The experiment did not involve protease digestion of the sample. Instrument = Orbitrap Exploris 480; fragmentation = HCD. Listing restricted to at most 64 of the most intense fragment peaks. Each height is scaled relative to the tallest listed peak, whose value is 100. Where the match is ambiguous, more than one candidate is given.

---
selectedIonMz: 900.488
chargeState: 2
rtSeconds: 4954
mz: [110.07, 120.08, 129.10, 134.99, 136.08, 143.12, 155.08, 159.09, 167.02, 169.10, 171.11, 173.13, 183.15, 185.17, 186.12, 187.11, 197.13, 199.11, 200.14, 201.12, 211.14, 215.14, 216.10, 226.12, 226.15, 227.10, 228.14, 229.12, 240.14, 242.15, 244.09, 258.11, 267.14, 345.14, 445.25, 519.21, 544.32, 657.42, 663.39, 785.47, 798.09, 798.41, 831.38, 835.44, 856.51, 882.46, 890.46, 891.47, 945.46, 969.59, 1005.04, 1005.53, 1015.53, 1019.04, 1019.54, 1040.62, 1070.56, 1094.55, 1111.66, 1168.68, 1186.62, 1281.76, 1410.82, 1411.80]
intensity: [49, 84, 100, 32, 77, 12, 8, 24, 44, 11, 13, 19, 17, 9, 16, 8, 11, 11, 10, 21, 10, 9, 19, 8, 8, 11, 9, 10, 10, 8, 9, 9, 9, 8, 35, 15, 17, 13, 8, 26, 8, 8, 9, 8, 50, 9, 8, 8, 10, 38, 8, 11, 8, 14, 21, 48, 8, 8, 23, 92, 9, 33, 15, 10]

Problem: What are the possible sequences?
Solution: SSSQELGAALAQLVAQRA (prob. 99%)

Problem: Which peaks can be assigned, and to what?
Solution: int LGA 242.15; b3-18 244.09; y4 445.25; b5 519.21; y5 544.32; y6 657.42; y7 785.47; b9 831.38; y8 856.51; parent-18^2+ 891.47; y9 969.59; y10 1040.62; y11 1111.66; y12 1168.68; y13 1281.76; y14 1410.82

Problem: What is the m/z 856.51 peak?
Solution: That's y8 at m/z 856.51, in other words the last 8 residues (AQLVAQRA), charge 1+.

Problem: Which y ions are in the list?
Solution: y4, y5, y6, y7, y8, y9, y10, y11, y12, y13 and y14.

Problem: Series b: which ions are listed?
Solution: b5 and b9.